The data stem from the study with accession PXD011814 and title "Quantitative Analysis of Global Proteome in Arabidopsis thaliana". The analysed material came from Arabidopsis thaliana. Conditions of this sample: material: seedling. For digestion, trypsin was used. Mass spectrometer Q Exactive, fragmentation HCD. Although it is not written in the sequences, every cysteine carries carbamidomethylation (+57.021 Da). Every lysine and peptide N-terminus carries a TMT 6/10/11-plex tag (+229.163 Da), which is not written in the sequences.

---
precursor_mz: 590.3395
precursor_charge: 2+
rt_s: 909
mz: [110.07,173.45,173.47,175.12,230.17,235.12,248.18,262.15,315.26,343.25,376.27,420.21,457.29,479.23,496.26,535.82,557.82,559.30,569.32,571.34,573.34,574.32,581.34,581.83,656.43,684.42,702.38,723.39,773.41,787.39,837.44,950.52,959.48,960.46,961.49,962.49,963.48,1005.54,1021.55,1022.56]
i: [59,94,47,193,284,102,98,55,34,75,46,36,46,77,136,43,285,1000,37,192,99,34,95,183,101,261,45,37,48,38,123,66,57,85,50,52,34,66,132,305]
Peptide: LNNIPHSR
Certainty: 0.90
Competing matches: none
Molecular formula: C48[13C]4H87N16[15N]O14
Calculated monoisotopic mass: 1178.6723 Da
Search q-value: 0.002
Fragment matches: 230.17 [tag ion]; 684.42 [b4]; 175.12 [y1]; 571.34 [b3]; 581.83 [precursor-NH3++]; 496.26 [y4]; 837.44 [y7]; 656.43 [a4]; 581.34 [precursor-H2O++]; 479.23 [y4-NH3]; 343.25 [b1]; 110.07 [immonium H]; 262.15 [y2]; 457.29 [b2]; 723.39 [y6]; 315.26 [a1]